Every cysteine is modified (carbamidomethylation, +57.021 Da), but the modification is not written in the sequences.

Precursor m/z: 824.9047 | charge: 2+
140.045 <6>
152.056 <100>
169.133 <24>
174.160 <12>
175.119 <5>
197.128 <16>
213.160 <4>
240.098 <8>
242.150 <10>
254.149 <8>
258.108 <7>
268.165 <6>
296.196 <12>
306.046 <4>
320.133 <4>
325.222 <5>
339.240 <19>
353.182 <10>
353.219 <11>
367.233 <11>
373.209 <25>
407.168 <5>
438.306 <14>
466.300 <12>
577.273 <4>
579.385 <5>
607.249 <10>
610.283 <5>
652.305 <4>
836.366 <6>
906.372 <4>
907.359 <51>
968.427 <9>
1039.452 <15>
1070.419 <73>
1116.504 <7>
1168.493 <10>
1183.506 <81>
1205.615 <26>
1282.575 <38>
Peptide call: LGPVVIYGQ(+0.98)DAECAR (favoured)
Assignments:
int. PV-CO	169.133
y1	175.119
int. PV	197.128
int. VI	213.160
int. GPV	254.149
b3	268.165
int. PVV	296.196
a4	339.240
int. GPVV	353.219
b4	367.233
a5	438.306
b5	466.300
b6	579.385
y8	907.359
y9	1070.419
y10	1183.506
y11	1282.575

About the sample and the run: Sample origin: Caenorhabditis elegans. Conditions of this sample: material: whole worm lysate, RNA bait pulldown; time: gravid adult; medium: NGM plates with E. coli HB101. Proteolysis was carried out with trypsin. Instrument | Q Exactive. Charge deconvolution was applied to those fragments whose charge was readable.